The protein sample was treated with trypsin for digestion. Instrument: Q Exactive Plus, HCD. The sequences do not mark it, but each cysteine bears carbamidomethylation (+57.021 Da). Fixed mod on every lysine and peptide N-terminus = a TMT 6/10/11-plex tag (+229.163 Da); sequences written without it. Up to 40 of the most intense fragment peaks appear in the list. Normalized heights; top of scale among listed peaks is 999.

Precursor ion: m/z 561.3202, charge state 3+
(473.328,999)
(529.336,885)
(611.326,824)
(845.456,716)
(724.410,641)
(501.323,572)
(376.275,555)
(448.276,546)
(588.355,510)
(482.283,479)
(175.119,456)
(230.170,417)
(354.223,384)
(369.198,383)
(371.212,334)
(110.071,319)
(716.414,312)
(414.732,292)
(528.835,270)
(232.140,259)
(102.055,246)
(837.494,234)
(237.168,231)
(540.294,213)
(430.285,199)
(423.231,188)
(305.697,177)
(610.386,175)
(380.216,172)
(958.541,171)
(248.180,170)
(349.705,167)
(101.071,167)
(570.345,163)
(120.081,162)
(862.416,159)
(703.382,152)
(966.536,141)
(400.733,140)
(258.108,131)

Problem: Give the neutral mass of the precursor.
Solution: Taking the proton mass 1.00728 off the m/z and then multiplying by 3 gives 1680.939 Da.

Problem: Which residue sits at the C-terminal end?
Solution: Arginine (R)

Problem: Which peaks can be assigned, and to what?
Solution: 175.119 is y1 +R, 232.140 is y2 +G, 369.198 is y3 +H, 482.283 is y4 +I, 611.326 is y5 +E, 724.410 is y6 +I, 837.494 is y7 +L, 966.536 is y8 +E, 430.285 is b2 +SL, 501.323 is b3 +A, 588.355 is b4 +S, 716.414 is b5 +Q, 845.456 is b6 +E, 958.541 is b7 +L, 570.345 is b4-H2O, 473.328 is a3, 258.108 is internal QE, 101.071 is Imm-Q, 102.055 is Imm-E, 110.071 is Imm-H, 230.170 is cleaved tag

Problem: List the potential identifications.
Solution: SLASQELIEIHGR, 0.99

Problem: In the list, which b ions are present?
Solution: b2, b3, b4, b5, b6 and b7.

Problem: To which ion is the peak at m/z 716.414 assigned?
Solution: m/z 716.414, ion b5, the first 5 residues (SLASQ), charge 1+.

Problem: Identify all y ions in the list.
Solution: y1, y2, y3, y4, y5, y6, y7 and y8.

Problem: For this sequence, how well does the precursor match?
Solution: +1.5 ppm, based on a calculated m/z of 561.3193.